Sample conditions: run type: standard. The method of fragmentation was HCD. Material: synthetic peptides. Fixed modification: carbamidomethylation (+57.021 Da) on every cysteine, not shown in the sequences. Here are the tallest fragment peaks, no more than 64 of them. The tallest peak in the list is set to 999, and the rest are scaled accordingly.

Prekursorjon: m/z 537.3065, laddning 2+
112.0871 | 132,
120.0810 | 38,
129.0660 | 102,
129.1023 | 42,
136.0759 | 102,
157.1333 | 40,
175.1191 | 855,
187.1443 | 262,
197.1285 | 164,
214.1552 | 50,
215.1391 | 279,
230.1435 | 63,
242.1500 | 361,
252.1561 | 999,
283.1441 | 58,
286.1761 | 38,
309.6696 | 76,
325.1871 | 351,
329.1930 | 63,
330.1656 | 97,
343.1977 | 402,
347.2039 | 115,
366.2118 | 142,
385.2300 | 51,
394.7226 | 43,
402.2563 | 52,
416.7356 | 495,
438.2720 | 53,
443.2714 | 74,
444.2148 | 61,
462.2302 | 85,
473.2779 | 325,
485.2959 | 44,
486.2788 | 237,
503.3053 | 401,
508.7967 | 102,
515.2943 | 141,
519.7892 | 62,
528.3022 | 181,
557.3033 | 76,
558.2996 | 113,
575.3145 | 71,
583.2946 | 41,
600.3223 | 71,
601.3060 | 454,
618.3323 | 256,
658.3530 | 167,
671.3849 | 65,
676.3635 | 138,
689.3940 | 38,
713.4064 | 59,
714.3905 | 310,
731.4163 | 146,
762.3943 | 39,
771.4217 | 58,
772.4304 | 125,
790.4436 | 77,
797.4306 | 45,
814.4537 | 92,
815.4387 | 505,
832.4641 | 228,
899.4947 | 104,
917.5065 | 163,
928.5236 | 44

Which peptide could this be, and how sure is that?
GAITIDTARR 99%

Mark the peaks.
112.09 [Imm-R-NH3], 129.07 [b2], 175.12 [y1], 187.14 [int(IT-CO)], 197.13 [int(IT-H2O)], 214.16 [a3], 215.14 [int(IT)], 242.15 [b3], 286.18 [int(AIT)], 309.67 [y5(2+)], 325.19 [b4-H2O], 329.19 [int(TAR)], 330.17 [int(TID)], 343.20 [b4], 366.21 [y6(2+)], 385.23 [y3-NH3], 402.26 [y3], 416.74 [y7(2+)], 438.27 [b5-H2O], 473.28 [y8(2+)], 485.30 [y4-H2O], 486.28 [y4-NH3], 503.31 [y4], 508.80 [y9(2+)], 528.30 [precursor-H2O(2+)], 600.32 [y5-H2O], 601.31 [y5-NH3], 618.33 [y5], 713.41 [y6-H2O], 714.39 [y6-NH3], 731.42 [y6], 814.45 [y7-H2O], 815.44 [y7-NH3], 832.46 [y7], 899.49 [b9], 928.52 [y8-NH3]